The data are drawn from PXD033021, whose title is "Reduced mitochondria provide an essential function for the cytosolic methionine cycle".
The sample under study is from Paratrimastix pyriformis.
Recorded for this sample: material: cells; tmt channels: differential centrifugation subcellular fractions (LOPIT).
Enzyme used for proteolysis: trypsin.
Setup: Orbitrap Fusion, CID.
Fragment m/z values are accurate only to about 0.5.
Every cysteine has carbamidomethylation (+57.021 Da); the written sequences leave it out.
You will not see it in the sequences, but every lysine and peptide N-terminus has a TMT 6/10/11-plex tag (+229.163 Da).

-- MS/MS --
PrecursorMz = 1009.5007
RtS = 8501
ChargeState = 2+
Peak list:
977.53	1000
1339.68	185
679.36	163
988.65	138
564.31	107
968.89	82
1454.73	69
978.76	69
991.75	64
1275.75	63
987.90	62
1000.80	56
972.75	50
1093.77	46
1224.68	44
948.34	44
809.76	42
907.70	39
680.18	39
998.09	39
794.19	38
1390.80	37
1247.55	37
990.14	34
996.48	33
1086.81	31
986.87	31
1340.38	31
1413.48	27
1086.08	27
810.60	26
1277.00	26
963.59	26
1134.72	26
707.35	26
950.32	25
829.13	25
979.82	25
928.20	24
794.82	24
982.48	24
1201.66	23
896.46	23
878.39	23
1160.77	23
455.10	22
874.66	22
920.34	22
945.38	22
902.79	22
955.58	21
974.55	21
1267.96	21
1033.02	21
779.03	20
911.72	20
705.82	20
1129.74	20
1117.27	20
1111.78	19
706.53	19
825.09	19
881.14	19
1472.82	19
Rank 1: AMAIM(ox)NSFIN(deam)DIFER [very weak, 30%] / AM(ox)AIMNSFIN(deam)DIFER [very weak, 10%]
The site of the modification is ambiguous.
Measured neutral mass: 2016.987 Da
Identified fragments (best match):
mz,ion
564.31,y4
679.36,y5
1224.68,b9
1339.68,b10
1454.73,b11
680.18,y5 isotope